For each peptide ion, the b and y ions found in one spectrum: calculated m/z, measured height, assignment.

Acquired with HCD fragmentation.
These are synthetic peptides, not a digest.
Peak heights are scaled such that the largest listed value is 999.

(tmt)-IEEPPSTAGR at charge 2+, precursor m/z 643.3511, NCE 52
(175.119,619) (y1)
(232.140,110) (y2)
(303.178,130) (y3)
(343.254,519) (b1)
(404.225,80) (y4)
(472.297,879) (b2)
(491.257,80) (y5)
(588.310,140) (y6)
(601.339,999) (b3)
(685.363,470) (y7)
(698.392,140) (b4)
(814.405,30) (y8)
(943.448,20) (y9)

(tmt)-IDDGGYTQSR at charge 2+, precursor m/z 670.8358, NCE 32
(175.119,230) (y1)
(262.151,50) (y2)
(343.254,290) (b1)
(390.210,50) (y3)
(458.281,539) (b2)
(491.257,40) (y4)
(573.308,999) (b3)
(630.330,60) (b4)
(654.321,40) (y5)
(687.351,190) (b5)
(711.342,50) (y6)
(768.363,999) (y7)
(850.414,230) (b6)
(883.390,380) (y8)
(951.462,130) (b7)
(998.417,270) (y9)
(1079.521,60) (b8)
(1166.553,70) (b9)

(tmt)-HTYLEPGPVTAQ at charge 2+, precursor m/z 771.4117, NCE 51
(147.076,509) (y1)
(218.114,110) (y2)
(367.229,909) (b1)
(468.277,999) (b2)
(612.335,10) (b9^2)
(631.340,749) (b3)
(744.424,250) (b4)
(873.467,140) (b5)
(970.520,20) (b6)
(1027.541,20) (b7)

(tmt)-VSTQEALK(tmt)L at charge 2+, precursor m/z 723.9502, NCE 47
(329.239,999) (b1)
(416.271,569) (b2)
(489.360,470) (y2)
(517.318,320) (b3)
(602.444,170) (y3)
(645.377,370) (b4)
(673.481,170) (y4)
(774.419,619) (b5)
(802.524,50) (y5)
(845.457,310) (b6)
(958.541,80) (b7)
(1118.662,30) (y8)

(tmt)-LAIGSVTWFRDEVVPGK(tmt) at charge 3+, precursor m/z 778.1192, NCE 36
(265.679,90) (y3^2)
(343.254,340) (b1)
(376.276,150) (y1)
(414.291,320) (b2)
(433.297,80) (y2)
(527.375,170) (b3)
(530.350,999) (y3)
(564.832,20) (y8^2)
(584.397,60) (b4)
(629.418,180) (y4)
(638.367,30) (y9^2)
(671.429,90) (b5)
(680.901,60) (b10^2)
(728.487,110) (y5)
(731.406,30) (y10^2)
(738.414,130) (b11^2)
(770.497,100) (b6)
(781.930,40) (y11^2)
(802.935,160) (b12^2)
(831.464,20) (y12^2)
(852.470,150) (b13^2)
(857.529,80) (y6)
(871.545,170) (b7)
(874.980,30) (y13^2)
(902.004,180) (b14^2)
(903.491,220) (y14^2)
(950.530,10) (b15^2)
(960.033,160) (y15^2)
(972.556,80) (y7)
(979.041,20) (b16^2)
(995.552,330) (y16^2)
(1057.624,60) (b8)
(1128.657,10) (y8)
(1204.693,30) (b9)
(1275.726,10) (y9)
(1461.805,20) (y10)
(1475.821,10) (b11)
(1604.863,10) (b12)
(1703.932,10) (b13)
(1803.000,50) (b14)
(1805.975,10) (y14)

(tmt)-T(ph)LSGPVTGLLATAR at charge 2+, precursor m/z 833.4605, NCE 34
(175.119,619) (y1)
(246.156,110) (y2)
(347.204,140) (y3)
(411.184,929) (b1)
(418.241,190) (y4)
(499.803,60) (y10^2)
(524.268,170) (b2)
(528.314,100) (y11^2)
(531.325,260) (y5)
(611.300,120) (b3)
(628.372,40) (y13^2)
(644.409,40) (y6)
(668.322,150) (b4)
(701.430,310) (y7)
(802.478,400) (y8)
(864.443,110) (b6)
(901.547,40) (y9)
(998.599,549) (y10)
(1022.512,100) (b8)
(1055.621,799) (y11)
(1135.596,100) (b9)
(1142.653,999) (y12)
(1255.737,869) (y13)
(1319.717,50) (b11)

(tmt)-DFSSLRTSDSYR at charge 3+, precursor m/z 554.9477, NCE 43
(175.119,959) (y1)
(338.182,110) (y2)
(345.197,519) (b1)
(425.214,999) (y3)
(442.715,20) (y7^2)
(468.261,100) (b6^2)
(492.266,250) (b2)
(499.257,20) (y8^2)
(540.241,110) (y4)
(542.773,20) (y9^2)
(562.301,60) (b8^2)
(579.298,340) (b3)
(586.289,30) (y10^2)
(619.814,739) (b9^2)
(627.273,220) (y5)
(659.823,210) (y11^2)
(663.330,80) (b10^2)
(666.330,410) (b4)
(728.321,290) (y6)
(744.862,30) (b11^2)
(779.414,80) (b5)
(1084.538,30) (y9)

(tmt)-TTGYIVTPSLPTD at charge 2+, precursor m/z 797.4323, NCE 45
(134.045,20) (y1)
(235.092,290) (y2)
(331.218,140) (b1)
(332.145,310) (y3)
(432.266,100) (b2)
(489.287,360) (b3)
(652.350,999) (b4)
(765.434,599) (b5)
(864.503,210) (b6)
(965.551,70) (b7)

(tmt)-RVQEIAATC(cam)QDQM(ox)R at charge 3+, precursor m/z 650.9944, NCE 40
(175.119,340) (y1)
(193.639,100) (b1^2)
(243.174,20) (b2^2)
(307.203,110) (b3^2)
(322.154,10) (y2)
(371.724,999) (b4^2)
(386.271,60) (b1)
(428.266,440) (b5^2)
(450.213,80) (y3)
(463.785,699) (b6^2)
(499.303,450) (b7^2)
(549.827,290) (b8^2)
(565.240,50) (y4)
(613.398,50) (b3)
(629.842,110) (b9^2)
(693.298,40) (y5)
(693.872,80) (b10^2)
(742.441,300) (b4)
(751.385,410) (b11^2)
(815.414,40) (b12^2)
(853.329,40) (y6)
(855.525,160) (b5)
(926.562,220) (b6)
(954.377,30) (y7)
(997.599,160) (b7)
(1025.414,30) (y8)
(1096.451,20) (y9)
(1098.647,90) (b8)
(1258.677,20) (b9)
(1501.763,50) (b11)

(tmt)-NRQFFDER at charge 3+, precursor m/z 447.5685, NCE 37
(175.119,340) (y1)
(250.661,80) (b2^2)
(304.162,999) (y2)
(314.690,40) (b3^2)
(344.213,80) (b1)
(388.224,100) (b4^2)
(419.188,130) (y3)
(461.758,40) (b5^2)
(500.314,180) (b2)
(519.272,500) (b6^2)
(566.257,180) (y4)
(583.793,60) (b7^2)
(713.325,130) (y5)
(775.441,20) (b4)
(841.384,60) (y6)

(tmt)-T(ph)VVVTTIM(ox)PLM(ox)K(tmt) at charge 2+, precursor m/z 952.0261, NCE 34
(376.276,699) (y1)
(411.184,999) (b1)
(510.253,250) (b2)
(523.311,190) (y2)
(609.321,709) (b3)
(636.395,20) (y3)
(708.389,519) (b4)
(733.448,759) (y4)
(809.437,60) (b5)
(910.485,40) (b6)
(993.567,40) (y6)
(1023.569,50) (b7)
(1094.615,50) (y7)
(1170.604,60) (b8)
(1195.663,70) (y8)
(1294.731,70) (y9)
(1393.800,30) (y10)
(1492.868,30) (y11)

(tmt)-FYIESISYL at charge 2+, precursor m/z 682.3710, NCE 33
(132.102,70) (y1)
(295.165,470) (y2)
(377.239,110) (b1)
(382.197,50) (y3)
(540.302,300) (b2)
(653.386,539) (b3)
(782.429,849) (b4)
(869.461,999) (b5)
(982.545,240) (b6)
(1069.577,400) (b7)

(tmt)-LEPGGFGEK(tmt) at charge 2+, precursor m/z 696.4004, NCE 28
(343.254,280) (b1)
(376.276,210) (y1)
(460.756,40) (y7^2)
(472.297,999) (b2)
(505.318,30) (y2)
(525.277,20) (y8^2)
(562.340,100) (y3)
(626.371,20) (b4)
(683.393,40) (b5)
(709.408,40) (y4)
(766.430,50) (y5)
(823.451,40) (y6)
(830.461,30) (b6)
(920.504,659) (y7)
(1016.525,70) (b8)
(1049.547,100) (y8)

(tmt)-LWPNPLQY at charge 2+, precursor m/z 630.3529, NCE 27
(182.081,20) (y1)
(310.140,130) (y2)
(343.254,30) (b1)
(520.277,70) (y4)
(529.334,170) (b2)
(626.386,10) (b3)
(731.372,10) (y6)
(740.429,999) (b4)
(837.482,20) (b5)
(950.566,400) (b6)
(1078.625,20) (b7)